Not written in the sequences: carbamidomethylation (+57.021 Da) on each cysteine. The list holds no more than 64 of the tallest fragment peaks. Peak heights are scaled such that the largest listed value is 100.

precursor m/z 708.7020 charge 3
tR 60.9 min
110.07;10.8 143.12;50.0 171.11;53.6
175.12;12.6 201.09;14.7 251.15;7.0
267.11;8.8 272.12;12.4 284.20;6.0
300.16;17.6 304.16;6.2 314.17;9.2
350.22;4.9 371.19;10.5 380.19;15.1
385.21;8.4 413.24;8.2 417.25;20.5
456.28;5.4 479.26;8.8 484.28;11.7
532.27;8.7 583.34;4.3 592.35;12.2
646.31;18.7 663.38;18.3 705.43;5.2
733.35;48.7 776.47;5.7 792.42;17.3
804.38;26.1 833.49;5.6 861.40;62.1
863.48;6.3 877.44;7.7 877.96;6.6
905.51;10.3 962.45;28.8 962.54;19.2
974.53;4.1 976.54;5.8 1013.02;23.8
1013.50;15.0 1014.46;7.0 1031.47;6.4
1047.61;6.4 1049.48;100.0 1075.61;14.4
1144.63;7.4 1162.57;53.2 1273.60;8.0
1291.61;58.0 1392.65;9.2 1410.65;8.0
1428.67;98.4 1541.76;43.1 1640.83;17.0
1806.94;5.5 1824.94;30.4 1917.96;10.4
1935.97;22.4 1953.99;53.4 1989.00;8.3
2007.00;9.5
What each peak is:
- y1 +R, 175.12
- y2 +E, 304.16
- y3 +L, 417.25
- y4 +D, 532.27
- y5 +N, 646.31
- y6 +S, 733.35
- y7 +A, 804.38
- y8 +G, 861.40
- y9 +T, 962.45
- y10 +S, 1049.48
- y11 +I, 1162.57
- y12 +E, 1291.61
- y13 +H, 1428.67
- y14 +L, 1541.76
- y15 +V, 1640.83
- y17 +AL, 1824.94
- y18 +E, 1953.99
- y19++ +A, 1013.02
- b2 +VA, 171.11
- b3 +E, 300.16
- b4 +A, 371.19
- b5 +L, 484.28
- b6 +V, 583.34
- b8 +LH, 833.49
- b10 +EI, 1075.61
- y10-H2O, 1031.47
- y12-H2O, 1273.60
- y13-H2O, 1410.65
- y17-H2O, 1806.94
- y18-H2O, 1935.97
- y19-H2O, 2007.00
- b11-H2O, 1144.63
- a2, 143.12
- a5, 456.28
- internal AE, 201.09
- internal LH, 251.15
- internal HE, 267.11
- internal AEA, 272.12
- internal ALV, 284.20
- internal EAL, 314.17
- internal VLH, 350.22
- internal LHE, 380.19
- internal AEAL, 385.21
- internal EALV, 413.24
- internal VLHE, 479.26
- imm(H), 110.07
Best match: VAEALVLHEISTGASNDLER
Confidence in the match: very high, 99%
Molecular formula: C90H150N26O33 | Theoretical neutral mass: 2123.0859 Da | Mass error: -0.8 ppm | Backbone bonds with an ion: 19 of 19 | Residues the ladder does not order: none

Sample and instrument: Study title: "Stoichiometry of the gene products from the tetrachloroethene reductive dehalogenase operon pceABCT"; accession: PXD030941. Enzymatic digestion was performed using trypsin. Instrument for these spectra: Orbitrap Exploris 480.